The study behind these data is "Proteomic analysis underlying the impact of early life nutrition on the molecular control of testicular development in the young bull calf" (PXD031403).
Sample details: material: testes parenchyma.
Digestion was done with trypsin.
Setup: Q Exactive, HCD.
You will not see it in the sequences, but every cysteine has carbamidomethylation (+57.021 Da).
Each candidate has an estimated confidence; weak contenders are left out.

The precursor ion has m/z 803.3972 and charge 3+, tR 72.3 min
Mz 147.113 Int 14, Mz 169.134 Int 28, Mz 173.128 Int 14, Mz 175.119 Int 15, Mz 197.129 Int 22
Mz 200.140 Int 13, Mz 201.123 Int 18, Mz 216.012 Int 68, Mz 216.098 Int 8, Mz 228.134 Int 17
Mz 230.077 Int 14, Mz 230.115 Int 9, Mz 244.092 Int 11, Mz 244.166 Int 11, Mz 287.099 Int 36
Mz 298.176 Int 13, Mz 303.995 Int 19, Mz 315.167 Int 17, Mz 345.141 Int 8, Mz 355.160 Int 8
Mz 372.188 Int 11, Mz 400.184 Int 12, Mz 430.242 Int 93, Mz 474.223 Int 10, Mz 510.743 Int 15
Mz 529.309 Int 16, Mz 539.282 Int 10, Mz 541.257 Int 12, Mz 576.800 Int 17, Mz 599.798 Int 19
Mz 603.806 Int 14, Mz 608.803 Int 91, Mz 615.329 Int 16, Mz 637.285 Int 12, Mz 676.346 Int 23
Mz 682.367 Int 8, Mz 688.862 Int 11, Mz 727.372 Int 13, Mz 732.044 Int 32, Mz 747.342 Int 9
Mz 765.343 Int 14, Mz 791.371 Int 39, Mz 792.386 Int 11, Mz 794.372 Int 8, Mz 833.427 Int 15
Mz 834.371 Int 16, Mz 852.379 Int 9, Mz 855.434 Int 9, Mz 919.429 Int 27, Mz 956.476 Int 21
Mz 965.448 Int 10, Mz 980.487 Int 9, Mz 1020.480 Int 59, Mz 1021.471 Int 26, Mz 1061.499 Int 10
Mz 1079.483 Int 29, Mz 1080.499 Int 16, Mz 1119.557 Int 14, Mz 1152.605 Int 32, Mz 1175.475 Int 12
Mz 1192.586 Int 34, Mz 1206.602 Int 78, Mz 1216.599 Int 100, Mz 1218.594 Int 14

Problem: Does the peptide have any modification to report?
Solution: Yes, the peptide bears oxidation on M17.

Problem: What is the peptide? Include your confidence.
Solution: LSDSAYQSINIPVTQDM(ox)VPSAR
Estimated confidence: 99%

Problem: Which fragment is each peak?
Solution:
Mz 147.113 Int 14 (n/a), Mz 169.134 Int 28 (internal-PV-CO), Mz 173.128 Int 14 (a2), Mz 175.119 Int 15 (y1), Mz 197.129 Int 22 (internal-PV)
Mz 200.140 Int 13 (internal-IN-CO), Mz 201.123 Int 18 (b2), Mz 216.012 Int 68 (n/a), Mz 216.098 Int 8 (internal-QS), Mz 228.134 Int 17 (internal-IN)
Mz 230.077 Int 14 (n/a), Mz 230.115 Int 9 (internal-TQ), Mz 244.092 Int 11 (internal-QD), Mz 244.166 Int 11 (n/a), Mz 287.099 Int 36 (n/a)
Mz 298.176 Int 13 (internal-PVT), Mz 303.995 Int 19 (n/a), Mz 315.167 Int 17 (internal-SIN), Mz 345.141 Int 8 (internal-TQD), Mz 355.160 Int 8 (n/a)
Mz 372.188 Int 11 (n/a), Mz 400.184 Int 12 (n/a), Mz 430.242 Int 93 (y4), Mz 474.223 Int 10 (b5), Mz 510.743 Int 15 (y9²⁺)
Mz 529.309 Int 16 (y5), Mz 539.282 Int 10 (n/a), Mz 541.257 Int 12 (n/a), Mz 576.800 Int 17 (n/a), Mz 599.798 Int 19 (y11-H2O²⁺)
Mz 603.806 Int 14 (n/a), Mz 608.803 Int 91 (y11²⁺), Mz 615.329 Int 16 (n/a), Mz 637.285 Int 12 (b6), Mz 676.346 Int 23 (y6)
Mz 682.367 Int 8 (n/a), Mz 688.862 Int 11 (n/a), Mz 727.372 Int 13 (y7-CH4SO), Mz 732.044 Int 32 (n/a), Mz 747.342 Int 9 (n/a)
Mz 765.343 Int 14 (b7), Mz 791.371 Int 39 (y7), Mz 792.386 Int 11 (n/a), Mz 794.372 Int 8 (n/a), Mz 833.427 Int 15 (n/a)
Mz 834.371 Int 16 (b8-H2O), Mz 852.379 Int 9 (b8), Mz 855.434 Int 9 (y8-CH4SO), Mz 919.429 Int 27 (y8), Mz 956.476 Int 21 (y9-CH4SO)
Mz 965.448 Int 10 (n/a), Mz 980.487 Int 9 (n/a), Mz 1020.480 Int 59 (y9), Mz 1021.471 Int 26 (n/a), Mz 1061.499 Int 10 (b10-H2O)
Mz 1079.483 Int 29 (n/a), Mz 1080.499 Int 16 (n/a), Mz 1119.557 Int 14 (y10), Mz 1152.605 Int 32 (y11-CH4SO), Mz 1175.475 Int 12 (n/a)
Mz 1192.586 Int 34 (b11), Mz 1206.602 Int 78 (n/a), Mz 1216.599 Int 100 (y11), Mz 1218.594 Int 14 (n/a)

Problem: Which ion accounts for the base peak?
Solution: The ion y11 accounts for m/z 1216.599: the last 11 residues (PVTQDMVPSAR), charge 1+.

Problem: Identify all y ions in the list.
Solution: y1, y4, y5, y6, y7, y8, y9, y10 and y11.